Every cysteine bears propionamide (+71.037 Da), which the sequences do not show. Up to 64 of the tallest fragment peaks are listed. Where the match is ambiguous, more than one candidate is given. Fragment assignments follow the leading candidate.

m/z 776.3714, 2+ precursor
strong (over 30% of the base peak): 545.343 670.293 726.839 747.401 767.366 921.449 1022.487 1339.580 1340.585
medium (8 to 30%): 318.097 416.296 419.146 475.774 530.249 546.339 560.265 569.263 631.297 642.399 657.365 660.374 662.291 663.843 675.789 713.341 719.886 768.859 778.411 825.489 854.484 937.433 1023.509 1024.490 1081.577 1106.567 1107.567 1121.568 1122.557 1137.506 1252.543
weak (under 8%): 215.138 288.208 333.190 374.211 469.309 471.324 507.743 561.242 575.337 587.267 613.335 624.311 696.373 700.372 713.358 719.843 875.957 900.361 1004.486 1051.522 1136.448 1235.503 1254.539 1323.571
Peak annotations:
| m/z | ion |
|---|---|
| 288.208 | y2 |
| 374.211 | y6^2 |
| 416.296 | y3 |
| 530.249 | b5 |
| 545.343 | y4 |
| 560.265 | y9-18^2 |
| 569.263 | y9^2 |
| 631.297 | b6 |
| 660.374 | y5 |
| 670.293 | y11^2 |
| 726.839 | y12^2 |
| 747.401 | y6 |
| 767.366 | prec-18^2 |
| 921.449 | y7 |
| 1004.486 | y8-18 |
| 1022.487 | y8 |
| 1136.448 | b10 |
| 1137.506 | y9 |
| 1235.503 | y10-17 |
| 1252.543 | y10 |
| 1339.580 | y11 |
| 1340.585 | y11 iso1 |
Peptide: VLSDDTCSDEKIR
Confidence: 99%
Modified residues: only the fixed ones | Chemical formula: C62H106N18O26S | Theoretical neutral mass: 1550.7246 Da | Precursor mass error: +2.3 ppm | Bond coverage: 11 of 12 | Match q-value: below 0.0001 | Protein: Transitional endoplasmic reticulum ATPase (VCP, P55072) | Species: Homo sapiens | Observed mass: 1550.728 Da | Stretches of unproven order: I12-R13

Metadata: Sample from Homo sapiens. Peptides were generated by digestion with trypsin. Instrument used: timsTOF Pro.